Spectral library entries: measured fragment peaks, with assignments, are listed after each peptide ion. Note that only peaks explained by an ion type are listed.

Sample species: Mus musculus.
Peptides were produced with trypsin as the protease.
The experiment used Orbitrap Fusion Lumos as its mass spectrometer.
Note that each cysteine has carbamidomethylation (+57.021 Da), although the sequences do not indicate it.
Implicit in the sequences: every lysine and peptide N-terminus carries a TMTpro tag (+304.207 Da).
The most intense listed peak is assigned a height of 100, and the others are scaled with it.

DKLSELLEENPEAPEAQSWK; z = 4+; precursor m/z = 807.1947
101.0712 / 11 [immonium Q]
102.0555 / 14 [immonium E]
159.0927 / 15 [immonium W]
199.1091 / 20 [internal PE-CO]
227.1036 / 57 [internal PE]
298.1406 / 45 [internal PEA]
305.2177 / 21 [whole tag]
426.2030 / 12 [internal PEAQ]
451.3212 / 100 [y1]
591.3575 / 57 [b5^2+]
637.3989 / 50 [y2]
647.9000 / 96 [b6^2+]
704.4414 / 54 [b7^2+]
724.4340 / 50 [y3]
768.9625 / 74 [b8^2+]
835.4643 / 11 [y4-NH3]
852.4901 / 14 [y4]
890.5082 / 71 [b10^2+]
1149.6349 / 17 [y7]
Confidence in the match: very strong

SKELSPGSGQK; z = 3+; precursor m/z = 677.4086
305.2146 / 46 [whole tag]
451.3228 / 44 [y1]
477.3026 / 46 [b3^2+]
533.8447 / 26 [b4^2+]
577.3603 / 24 [b5^2+]
636.4087 / 28 [y3]
780.4536 / 24 [y5]
877.5133 / 100 [y6]
964.5383 / 29 [y7]
1153.7170 / 16 [b5]
Confidence in the match: very strong